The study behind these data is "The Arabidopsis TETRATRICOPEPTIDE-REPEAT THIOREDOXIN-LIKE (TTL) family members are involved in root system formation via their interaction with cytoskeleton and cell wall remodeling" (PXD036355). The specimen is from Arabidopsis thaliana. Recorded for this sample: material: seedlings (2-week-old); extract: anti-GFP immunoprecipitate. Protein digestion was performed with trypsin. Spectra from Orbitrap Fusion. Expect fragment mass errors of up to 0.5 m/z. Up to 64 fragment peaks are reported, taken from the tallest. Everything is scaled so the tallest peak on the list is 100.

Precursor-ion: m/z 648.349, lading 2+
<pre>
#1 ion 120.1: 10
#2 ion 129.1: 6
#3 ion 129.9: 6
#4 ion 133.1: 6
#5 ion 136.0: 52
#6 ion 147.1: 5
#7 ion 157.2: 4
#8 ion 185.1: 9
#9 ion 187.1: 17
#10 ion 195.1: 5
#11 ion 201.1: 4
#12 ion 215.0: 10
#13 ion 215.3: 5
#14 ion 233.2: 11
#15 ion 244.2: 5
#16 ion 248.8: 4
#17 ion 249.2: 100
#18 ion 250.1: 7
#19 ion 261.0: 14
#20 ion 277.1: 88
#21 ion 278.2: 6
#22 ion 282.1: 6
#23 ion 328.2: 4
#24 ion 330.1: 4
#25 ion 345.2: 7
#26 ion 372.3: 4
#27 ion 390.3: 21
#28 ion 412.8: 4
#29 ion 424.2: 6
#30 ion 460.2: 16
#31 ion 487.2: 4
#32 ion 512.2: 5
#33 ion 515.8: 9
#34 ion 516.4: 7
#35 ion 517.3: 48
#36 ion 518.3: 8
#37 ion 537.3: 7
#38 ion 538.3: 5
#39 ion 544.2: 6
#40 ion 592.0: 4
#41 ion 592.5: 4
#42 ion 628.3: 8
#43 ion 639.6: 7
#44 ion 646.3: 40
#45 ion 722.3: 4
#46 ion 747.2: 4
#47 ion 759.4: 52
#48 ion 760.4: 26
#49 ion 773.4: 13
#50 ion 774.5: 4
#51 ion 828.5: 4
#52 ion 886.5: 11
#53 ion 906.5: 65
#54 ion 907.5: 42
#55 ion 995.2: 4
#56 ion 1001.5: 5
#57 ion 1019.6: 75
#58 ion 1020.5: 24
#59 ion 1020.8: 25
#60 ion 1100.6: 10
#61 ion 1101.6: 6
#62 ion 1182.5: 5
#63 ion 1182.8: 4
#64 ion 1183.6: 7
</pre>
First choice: LYLFIEGPSEK
Assignment confidence: 99%
Competing matches: none in contention
Mods: none | Elemental formula: C62H94N12O18 | Calculated monoisotopic mass: 1294.6809 Da | Share of listed intensity explained: 69% | Backbone bonds with an ion: 8 of 10 | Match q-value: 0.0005 | Neutral mass: 1294.683 Da
Peaks accounted for: 249.2 [a2], 277.1 [b2], 1019.6 [y9], 906.5 [y8], 136.0 [imm Y], 759.4 [y7], 517.3 [y5], 907.5 [y8 iso1], 646.3 [y6], 760.4 [y7 iso1], 390.3 [b3], 460.2 [y4], 120.1 [imm F], 628.3 [y6-18], 518.3 [y5 iso1], 345.2 [y3-18], 537.3 [b4], 129.1 [y1-18], 147.1 [y1], 1001.5 [y9-18], 592.0 [y10^2+], 372.3 [b3-18]